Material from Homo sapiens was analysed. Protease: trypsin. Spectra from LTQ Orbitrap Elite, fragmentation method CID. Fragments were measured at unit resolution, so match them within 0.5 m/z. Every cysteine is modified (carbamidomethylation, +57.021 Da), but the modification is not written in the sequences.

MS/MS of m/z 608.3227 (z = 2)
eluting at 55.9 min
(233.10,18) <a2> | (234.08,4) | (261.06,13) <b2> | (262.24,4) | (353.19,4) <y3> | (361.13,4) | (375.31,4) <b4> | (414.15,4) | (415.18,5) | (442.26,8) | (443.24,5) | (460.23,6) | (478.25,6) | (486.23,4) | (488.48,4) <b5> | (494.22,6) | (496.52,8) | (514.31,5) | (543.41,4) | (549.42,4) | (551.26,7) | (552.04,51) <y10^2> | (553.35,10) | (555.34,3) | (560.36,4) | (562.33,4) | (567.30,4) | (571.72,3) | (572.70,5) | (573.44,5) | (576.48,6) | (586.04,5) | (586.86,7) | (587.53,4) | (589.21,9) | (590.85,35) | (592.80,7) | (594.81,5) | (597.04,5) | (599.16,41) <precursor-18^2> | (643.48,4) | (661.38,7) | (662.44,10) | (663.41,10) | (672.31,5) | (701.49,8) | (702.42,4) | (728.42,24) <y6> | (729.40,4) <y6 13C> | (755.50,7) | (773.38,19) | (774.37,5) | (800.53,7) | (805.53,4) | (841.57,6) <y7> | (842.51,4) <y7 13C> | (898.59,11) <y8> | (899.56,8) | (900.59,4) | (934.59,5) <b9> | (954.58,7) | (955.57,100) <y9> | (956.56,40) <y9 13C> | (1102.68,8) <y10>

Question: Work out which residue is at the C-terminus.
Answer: Residue: lysine (K).

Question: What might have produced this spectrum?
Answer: IFGGLDM[+15.9949]LAEK[+6.0201] (prob. 99%)

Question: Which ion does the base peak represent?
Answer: Assignment for m/z 955.57: y9, i.e. the last 9 residues (GGLDMLAEK), charge 1+.

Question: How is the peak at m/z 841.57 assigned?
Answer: Identity of m/z 841.57: y7 - the last 7 residues (LDMLAEK), charge 1+.